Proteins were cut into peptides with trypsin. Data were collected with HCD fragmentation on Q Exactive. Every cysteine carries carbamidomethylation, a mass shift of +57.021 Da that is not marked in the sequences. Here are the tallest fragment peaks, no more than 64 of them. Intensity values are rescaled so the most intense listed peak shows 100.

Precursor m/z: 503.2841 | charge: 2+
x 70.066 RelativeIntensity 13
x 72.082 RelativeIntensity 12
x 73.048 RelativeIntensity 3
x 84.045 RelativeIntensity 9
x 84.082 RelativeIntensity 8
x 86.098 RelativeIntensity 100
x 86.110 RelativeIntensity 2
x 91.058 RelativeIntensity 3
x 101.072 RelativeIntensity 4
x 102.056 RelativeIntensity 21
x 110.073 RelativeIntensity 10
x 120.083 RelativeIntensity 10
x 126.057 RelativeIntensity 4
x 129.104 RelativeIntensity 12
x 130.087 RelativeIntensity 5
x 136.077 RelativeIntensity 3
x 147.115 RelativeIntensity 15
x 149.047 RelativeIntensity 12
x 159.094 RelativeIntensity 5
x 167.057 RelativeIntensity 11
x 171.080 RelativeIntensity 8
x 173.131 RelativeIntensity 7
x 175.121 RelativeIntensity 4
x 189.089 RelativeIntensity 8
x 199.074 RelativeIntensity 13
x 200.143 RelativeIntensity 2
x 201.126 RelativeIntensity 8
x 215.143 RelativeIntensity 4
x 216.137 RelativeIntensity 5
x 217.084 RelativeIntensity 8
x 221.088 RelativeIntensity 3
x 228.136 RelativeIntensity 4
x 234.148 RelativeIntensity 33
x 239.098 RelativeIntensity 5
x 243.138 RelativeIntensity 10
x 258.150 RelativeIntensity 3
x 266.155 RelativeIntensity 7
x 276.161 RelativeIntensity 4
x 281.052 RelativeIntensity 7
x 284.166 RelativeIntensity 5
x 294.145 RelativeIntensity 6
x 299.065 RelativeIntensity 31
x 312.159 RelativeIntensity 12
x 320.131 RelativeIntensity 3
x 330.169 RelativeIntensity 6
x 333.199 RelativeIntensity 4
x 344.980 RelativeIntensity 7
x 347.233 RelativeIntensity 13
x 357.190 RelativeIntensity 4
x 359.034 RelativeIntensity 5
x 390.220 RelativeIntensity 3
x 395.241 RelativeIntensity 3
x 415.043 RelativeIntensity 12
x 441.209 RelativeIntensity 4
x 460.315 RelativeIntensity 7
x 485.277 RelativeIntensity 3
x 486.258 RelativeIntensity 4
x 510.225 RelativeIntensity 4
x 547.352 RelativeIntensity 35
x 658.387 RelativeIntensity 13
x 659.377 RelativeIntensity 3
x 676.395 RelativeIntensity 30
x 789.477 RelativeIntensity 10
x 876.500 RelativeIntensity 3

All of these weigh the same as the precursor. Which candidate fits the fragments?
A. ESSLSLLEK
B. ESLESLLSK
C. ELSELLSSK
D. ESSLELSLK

It's B: ESLESLLSK. The counts of b and y ions that match are 5 for A, 11 for B, 7 for C and 7 for D.

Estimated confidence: high, 99%
Peak identities:
* 84.05 = imm. E-H2O
* 84.08 = imm. K-NH3
* 86.10 = imm. L/I
* 102.06 = a1
* 129.10 = y1-H2O
* 130.09 = y1-NH3
* 147.12 = y1
* 173.13 = internal-SL-CO
* 189.09 = a2
* 199.07 = b2-H2O
* 201.13 = internal-SL
* 215.14 = internal-LE-CO
* 216.14 = y2-H2O
* 217.08 = b2
* 234.15 = y2
* 243.14 = internal-LE
* 312.16 = b3-H2O
* 330.17 = b3
* 347.23 = y3
* 395.24 = y7 2+
* 441.21 = b4-H2O
* 460.32 = y4
* 547.35 = y5
* 658.39 = y6-H2O
* 659.38 = y6-NH3
* 676.40 = y6
* 789.48 = y7
* 876.50 = y8